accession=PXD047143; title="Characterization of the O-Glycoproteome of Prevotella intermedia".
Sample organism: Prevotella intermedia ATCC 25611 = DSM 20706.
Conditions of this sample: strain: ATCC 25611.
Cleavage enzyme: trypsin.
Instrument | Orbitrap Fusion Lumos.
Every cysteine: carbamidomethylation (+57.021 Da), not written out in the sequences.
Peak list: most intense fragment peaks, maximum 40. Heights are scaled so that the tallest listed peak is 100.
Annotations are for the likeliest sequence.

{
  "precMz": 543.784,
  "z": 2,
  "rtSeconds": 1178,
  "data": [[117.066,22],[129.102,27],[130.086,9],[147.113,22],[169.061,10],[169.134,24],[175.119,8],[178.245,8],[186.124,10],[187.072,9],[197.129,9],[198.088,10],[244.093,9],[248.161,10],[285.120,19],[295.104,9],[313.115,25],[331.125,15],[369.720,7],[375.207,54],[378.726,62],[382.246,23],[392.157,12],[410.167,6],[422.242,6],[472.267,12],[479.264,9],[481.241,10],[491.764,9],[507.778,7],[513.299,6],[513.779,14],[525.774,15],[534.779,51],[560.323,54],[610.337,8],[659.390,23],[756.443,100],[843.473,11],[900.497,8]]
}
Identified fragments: 147.113 -> y1; 375.207 -> y3; 560.323 -> y5; 659.390 -> y6; 756.443 -> y7; 378.726 -> y7²⁺; 843.473 -> y8; 422.242 -> y8²⁺; 900.497 -> y9; 479.264 -> y10²⁺; 187.072 -> b2; 244.093 -> b3; 331.125 -> b4; 129.102 -> y1-H2O; 130.086 -> y1-NH3; 169.061 -> b2-H2O; 313.115 -> b4-H2O; 410.167 -> b5-H2O; 534.779 -> precursor-H2O²⁺; 169.134 -> PV-CO internal; 186.124 -> GK internal; 197.129 -> PV internal; 382.246 -> PVGK internal; 610.337 -> PVGKPM internal
Rank 1: EGGSPVGKPMK
P(correct): 99%
Not ruled out: none found
Mods: none; Molecular formula: C46H79N13O15S; Calculated mass: 1085.5539 Da; Explained intensity: 77%; Bond coverage: 8 of 10; Observed mass: 1085.553 Da; Stretches of unproven order: G7-K8, P9-M10